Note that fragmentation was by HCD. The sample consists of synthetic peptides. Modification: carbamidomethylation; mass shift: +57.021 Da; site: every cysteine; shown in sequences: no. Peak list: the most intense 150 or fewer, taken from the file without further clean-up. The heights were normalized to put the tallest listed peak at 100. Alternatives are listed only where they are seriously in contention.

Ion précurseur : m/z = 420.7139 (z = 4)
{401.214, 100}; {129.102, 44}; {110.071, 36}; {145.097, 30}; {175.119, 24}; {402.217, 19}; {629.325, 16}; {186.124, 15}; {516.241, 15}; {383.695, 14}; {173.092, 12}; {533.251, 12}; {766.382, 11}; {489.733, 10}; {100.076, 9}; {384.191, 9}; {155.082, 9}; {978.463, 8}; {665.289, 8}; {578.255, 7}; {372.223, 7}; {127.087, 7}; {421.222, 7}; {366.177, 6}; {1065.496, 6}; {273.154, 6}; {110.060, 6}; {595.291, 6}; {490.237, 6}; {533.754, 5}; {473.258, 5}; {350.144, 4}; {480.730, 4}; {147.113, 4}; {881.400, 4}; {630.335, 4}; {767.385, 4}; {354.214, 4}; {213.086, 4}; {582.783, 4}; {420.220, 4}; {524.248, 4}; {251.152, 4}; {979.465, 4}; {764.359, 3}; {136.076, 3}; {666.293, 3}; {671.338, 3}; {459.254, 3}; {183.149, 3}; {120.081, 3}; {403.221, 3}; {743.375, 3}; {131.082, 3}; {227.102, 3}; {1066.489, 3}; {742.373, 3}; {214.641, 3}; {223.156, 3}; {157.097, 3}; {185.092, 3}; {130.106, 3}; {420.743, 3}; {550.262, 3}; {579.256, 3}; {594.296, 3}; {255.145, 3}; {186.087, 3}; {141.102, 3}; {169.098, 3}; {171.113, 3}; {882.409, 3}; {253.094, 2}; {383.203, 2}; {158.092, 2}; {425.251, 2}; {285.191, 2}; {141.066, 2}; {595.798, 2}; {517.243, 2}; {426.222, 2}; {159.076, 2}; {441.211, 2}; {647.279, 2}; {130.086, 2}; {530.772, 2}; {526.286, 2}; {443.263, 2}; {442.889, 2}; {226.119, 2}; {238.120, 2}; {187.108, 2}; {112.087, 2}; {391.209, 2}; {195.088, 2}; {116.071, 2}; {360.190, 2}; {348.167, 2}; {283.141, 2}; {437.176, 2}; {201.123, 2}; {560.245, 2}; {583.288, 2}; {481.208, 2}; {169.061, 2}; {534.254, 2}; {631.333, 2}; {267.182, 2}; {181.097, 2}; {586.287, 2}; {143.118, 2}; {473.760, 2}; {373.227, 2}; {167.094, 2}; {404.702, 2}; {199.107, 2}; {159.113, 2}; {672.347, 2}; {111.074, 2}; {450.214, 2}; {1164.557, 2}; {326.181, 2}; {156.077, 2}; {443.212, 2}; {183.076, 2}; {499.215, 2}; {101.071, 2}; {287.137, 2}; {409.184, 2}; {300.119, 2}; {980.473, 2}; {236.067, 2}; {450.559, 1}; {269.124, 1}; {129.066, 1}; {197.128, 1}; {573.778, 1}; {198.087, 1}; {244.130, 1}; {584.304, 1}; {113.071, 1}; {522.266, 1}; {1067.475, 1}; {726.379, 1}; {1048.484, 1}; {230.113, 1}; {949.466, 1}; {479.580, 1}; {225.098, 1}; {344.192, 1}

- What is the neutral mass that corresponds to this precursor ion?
  The calculation (m/z − 1.00728) × 4 returns 1678.826 Da.

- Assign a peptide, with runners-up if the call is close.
  ATASGKVSPDHLDPER [99%]

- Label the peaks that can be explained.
    110.071 immonium H
  111.074 immonium H+i
  112.087 immonium R-NH3
  131.082 int(AS-CO)
  141.066 int(AS-H2O)
  145.097 a2
  155.082 b2-H2O
  157.097 int(SP-CO)
  158.092 y1-NH3
  159.076 int(AS)
  159.113 int(VS-CO)
  169.098 int(VS-H2O)
  173.092 b2
  175.119 y1
  185.092 int(SP)
  186.124 int(GK)
  187.108 int(VS)
  199.107 int(PE-CO)
  213.086 int(PD)
  223.156 int(HL-CO)
  225.098 int(DH-CO)
  226.119 b3-H2O
  227.102 int(PE)
  244.130 b3
  251.152 int(HL)
  253.094 int(DH)
  255.145 int(SGK-H2O)
  273.154 int(SGK)
  285.191 int(GKV)
  287.137 y2-NH3
  300.119 int(SPD)
  344.192 int(ASGK)
  350.144 int(PDH)
  366.177 int(DHL)
  372.223 int(SGKV)
  373.227 int(SGKV)+i
  383.203 y3-H2O
  383.695 y6²⁺
  384.191 y3-NH3
  391.209 b9-H2O²⁺
  401.214 y3
  402.217 y3+i
  403.221 y3+2i
  437.176 int(SPDH)
  441.211 y7²⁺
  479.580 y13³⁺
  480.730 y8-H2O²⁺
  489.733 y8²⁺
  490.237 y8²⁺+i
  499.215 y4-NH3
  516.241 y4
  517.243 y4+i
  524.248 y9-H2O²⁺
  533.251 y9²⁺
  533.754 y9²⁺+i
  534.254 y9²⁺+2i
  573.778 y10-H2O²⁺
  578.255 int(PDHLD)
  579.256 int(PDHLD)+i
  582.783 y10²⁺
  583.288 y10²⁺+i
  629.325 y5
  630.335 y5+i
  631.333 y5+2i
  766.382 y6
  767.385 y6+i
  978.463 y8
  979.465 y8+i
  980.473 y8+2i
  1065.496 y9
  1164.557 y10

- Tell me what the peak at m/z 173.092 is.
  You are looking at b2 at m/z 173.092, which corresponds to the first 2 residues (AT), charge 1+.

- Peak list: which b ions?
  b2 and b3.